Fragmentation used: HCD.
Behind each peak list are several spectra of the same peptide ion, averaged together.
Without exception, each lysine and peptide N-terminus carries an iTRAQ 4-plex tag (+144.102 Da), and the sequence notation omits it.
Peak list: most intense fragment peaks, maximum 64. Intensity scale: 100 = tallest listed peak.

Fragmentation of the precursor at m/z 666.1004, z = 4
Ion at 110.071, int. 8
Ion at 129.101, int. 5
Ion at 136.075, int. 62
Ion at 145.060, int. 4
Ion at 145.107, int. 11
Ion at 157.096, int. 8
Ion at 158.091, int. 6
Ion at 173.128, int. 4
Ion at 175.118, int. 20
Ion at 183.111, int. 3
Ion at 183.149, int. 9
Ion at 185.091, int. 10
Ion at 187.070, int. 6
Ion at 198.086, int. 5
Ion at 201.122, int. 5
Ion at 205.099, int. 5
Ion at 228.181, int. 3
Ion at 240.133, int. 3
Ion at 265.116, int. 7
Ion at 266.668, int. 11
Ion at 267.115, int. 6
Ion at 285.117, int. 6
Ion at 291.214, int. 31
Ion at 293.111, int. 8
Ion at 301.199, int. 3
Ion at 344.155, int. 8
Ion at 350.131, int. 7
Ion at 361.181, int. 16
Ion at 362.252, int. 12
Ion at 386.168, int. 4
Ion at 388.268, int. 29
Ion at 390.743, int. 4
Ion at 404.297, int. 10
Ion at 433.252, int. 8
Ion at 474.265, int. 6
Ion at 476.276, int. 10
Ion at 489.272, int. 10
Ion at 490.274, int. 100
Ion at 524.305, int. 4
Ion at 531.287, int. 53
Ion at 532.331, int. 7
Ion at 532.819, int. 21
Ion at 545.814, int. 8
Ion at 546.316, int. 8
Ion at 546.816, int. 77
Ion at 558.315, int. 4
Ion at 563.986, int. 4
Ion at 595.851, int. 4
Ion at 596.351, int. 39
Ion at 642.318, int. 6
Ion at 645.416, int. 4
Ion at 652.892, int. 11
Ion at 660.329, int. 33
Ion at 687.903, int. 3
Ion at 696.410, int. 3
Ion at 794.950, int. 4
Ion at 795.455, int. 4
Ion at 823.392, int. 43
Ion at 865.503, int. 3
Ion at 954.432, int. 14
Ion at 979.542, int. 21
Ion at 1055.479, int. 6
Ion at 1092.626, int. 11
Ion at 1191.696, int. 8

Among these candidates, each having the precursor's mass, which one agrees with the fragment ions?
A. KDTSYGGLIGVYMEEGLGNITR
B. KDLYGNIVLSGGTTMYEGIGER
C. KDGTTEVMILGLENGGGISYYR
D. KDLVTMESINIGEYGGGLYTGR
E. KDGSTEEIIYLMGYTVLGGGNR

Answer: B, KDLYGNIVLSGGTTMYEGIGER. The number of matched b and y ions is 3 for A, 21 for B, 3 for C, 5 for D and 3 for E.

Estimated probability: 99%
Labelled peaks: 490.27 b6^2+, 546.82 b7^2+, 136.08 imm(Y), 531.29 y5, 823.39 y7, 596.35 b8^2+, 660.33 y6, 979.54 b6, 175.12 y1, 361.18 y3, 954.43 y8, 652.89 b9^2+, 266.67 b2^2+, 1092.63 b7, 145.11 cleaved tag, 344.16 y3-17, 1191.70 b8, 293.11 int. YE, 433.25 b5^2+, 265.12 int. YE-28, 532.33 b2, 350.13 int. YEG, 158.09 y1-17, 187.07 int. EG, 474.27 y4, 1055.48 y9, 642.32 y6-18, 201.12 int. LS, 645.42 b3, 795.46 b13-18^2+ 13C, 794.95 b13-18^2+, 145.06 int. SG, 173.13 int. LS-28, 183.11 int. LS-18, 865.50 b5, 696.41 b10^2+